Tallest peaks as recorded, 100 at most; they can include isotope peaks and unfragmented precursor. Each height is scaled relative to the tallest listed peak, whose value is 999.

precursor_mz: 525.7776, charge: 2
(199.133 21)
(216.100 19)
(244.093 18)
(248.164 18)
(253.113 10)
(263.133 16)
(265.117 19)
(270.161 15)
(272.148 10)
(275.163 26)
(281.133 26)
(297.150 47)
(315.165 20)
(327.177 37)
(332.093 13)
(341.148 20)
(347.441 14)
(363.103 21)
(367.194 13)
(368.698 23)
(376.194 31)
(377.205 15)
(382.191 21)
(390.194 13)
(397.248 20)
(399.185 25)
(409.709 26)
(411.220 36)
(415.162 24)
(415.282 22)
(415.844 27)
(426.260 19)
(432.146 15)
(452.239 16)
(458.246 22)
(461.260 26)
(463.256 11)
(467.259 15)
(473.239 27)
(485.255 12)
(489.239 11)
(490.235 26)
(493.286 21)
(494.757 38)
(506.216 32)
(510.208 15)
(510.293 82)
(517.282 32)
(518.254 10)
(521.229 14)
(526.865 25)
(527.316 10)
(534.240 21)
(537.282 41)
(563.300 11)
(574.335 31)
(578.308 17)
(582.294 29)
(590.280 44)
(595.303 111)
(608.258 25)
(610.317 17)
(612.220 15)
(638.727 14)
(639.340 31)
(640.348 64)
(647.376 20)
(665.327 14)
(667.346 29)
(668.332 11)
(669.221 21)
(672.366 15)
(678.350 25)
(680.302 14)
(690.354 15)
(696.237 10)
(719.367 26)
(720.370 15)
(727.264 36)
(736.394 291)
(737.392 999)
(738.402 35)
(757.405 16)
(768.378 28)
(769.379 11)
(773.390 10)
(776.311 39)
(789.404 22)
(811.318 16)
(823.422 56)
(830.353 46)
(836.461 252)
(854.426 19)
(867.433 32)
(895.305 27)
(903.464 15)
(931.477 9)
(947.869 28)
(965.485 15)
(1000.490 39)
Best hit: NTVPEVYTK
Confidence: firm
Calculated monoisotopic mass: 1049.5393 Da | Precursor mass error: +1.3 ppm | Bond coverage: 6 of 8 | Protein: Starch-binding associating with outer membrane (SAMN05444388_11738, A0A1M5VFK1) | Location: 178-186 | Observed mass: 1049.541 Da | Order not shown by the fragments: N1-T2, T8-K9
Peaks accounted for: [(248.164, "y2 +TK"), (411.220, "y3 +Y"), (510.293, "y4 +V"), (639.340, "y5 +E"), (736.394, "y6 +P"), (368.698, "y6^2"), (216.100, "b2 +NT"), (315.165, "b3 +V"), (719.367, "y6-17"), (297.150, "b3-18"), (720.370, "y6-17+i")]

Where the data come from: The sample derives from Flavobacterium johnsoniae. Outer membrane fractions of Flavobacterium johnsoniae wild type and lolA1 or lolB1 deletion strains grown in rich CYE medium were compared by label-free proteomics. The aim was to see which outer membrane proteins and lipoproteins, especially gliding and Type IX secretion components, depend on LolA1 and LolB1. Peptides were produced with trypsin as the protease. Recorded on timsTOF Pro.